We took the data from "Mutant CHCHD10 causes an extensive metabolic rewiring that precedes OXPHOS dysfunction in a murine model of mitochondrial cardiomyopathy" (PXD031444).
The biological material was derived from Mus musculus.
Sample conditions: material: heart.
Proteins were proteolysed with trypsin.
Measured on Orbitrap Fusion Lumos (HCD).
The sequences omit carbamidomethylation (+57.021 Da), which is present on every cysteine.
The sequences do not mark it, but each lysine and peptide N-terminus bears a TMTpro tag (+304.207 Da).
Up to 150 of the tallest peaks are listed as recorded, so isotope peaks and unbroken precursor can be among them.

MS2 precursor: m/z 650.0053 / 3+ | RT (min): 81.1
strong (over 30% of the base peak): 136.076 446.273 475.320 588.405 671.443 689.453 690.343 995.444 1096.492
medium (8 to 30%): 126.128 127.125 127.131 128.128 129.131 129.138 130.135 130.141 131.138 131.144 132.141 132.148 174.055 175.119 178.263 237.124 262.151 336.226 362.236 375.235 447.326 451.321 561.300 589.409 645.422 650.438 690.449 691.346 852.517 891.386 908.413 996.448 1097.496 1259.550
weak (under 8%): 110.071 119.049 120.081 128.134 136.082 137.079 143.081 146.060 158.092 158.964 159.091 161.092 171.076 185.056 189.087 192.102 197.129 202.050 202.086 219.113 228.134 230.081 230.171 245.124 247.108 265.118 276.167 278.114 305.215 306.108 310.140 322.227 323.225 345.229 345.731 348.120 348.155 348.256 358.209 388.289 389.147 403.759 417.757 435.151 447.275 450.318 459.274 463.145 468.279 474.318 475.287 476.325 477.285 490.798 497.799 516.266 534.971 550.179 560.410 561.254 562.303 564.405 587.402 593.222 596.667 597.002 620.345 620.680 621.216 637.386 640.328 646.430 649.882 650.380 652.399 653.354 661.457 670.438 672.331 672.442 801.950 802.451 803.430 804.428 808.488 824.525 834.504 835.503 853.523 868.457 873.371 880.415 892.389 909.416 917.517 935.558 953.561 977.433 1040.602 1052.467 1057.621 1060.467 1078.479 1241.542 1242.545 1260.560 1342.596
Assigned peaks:
175.119  y1 +R
262.151  y2 +S
375.235  y3 +L
446.273  y4 +A
561.300  y5 +D
690.343  y6 +E
908.413  y7 +W(diox)
995.444  y8 +S
1096.492  y9 +T
1259.550  y10 +Y
362.236  b1 +G
475.320  b2 +L
588.405  b3 +L
689.453  b4 +T
852.517  b5 +Y
953.561  b6 +T
1040.602  b7 +S
158.092  y1-NH3
245.124  y2-NH3
358.209  y3-NH3
672.331  y6-H2O
891.386  y7-NH3
977.433  y8-H2O
1078.479  y9-H2O
1241.542  y10-H2O
1342.596  y11-H2O
671.443  b4-H2O
834.504  b5-H2O
935.558  b6-H2O
447.326  a2
560.410  a3
661.457  a4
824.525  a5
161.092  TS-CO internal
171.076  TS-H2O internal
189.087  TS internal
237.124  TY-CO internal
247.108  TY-H2O internal
265.118  TY internal
278.114  SW(diox)-CO internal
306.108  SW(diox) internal
348.120  W(diox)E internal
435.151  SW(diox)E internal
463.145  W(diox)ED internal
550.179  SW(diox)ED internal
136.076  Imm-Y
159.091  Imm-W
305.215  intact tag
126.128  tag reporter
127.125  tag reporter
127.131  tag reporter
128.128  tag reporter
128.134  tag reporter
129.131  tag reporter
129.138  tag reporter
130.135  tag reporter
130.141  tag reporter
131.138  tag reporter
131.144  tag reporter
132.141  tag reporter
132.148  tag reporter
137.079  Imm-Y isotope
447.275  y4 isotope
476.325  b2 isotope
562.303  y5 isotope
589.409  b3 isotope
672.442  b4-H2O isotope
691.346  y6 isotope
835.503  b5-H2O isotope
853.523  b5 isotope
892.389  y7-NH3 isotope
909.416  y7 isotope
996.448  y8 isotope
1097.496  y9 isotope
1242.545  y10-H2O isotope
1260.560  y10 isotope
Top candidate: GLLTYTSW(diox)EDALSR
P(correct): 90%
Elemental formula: C80[13C]7H135N19[15N]2O29 | Error: +1.6 ppm | Intensity explained: 79% | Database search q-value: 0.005 | Protein: NADH-ubiquinone oxidoreductase 75 kDa subunit, mitochondrial (Ndufs1, Q91VD9) | Location: 312-325 | Species: Mus musculus | Observed mass: 1946.994 Da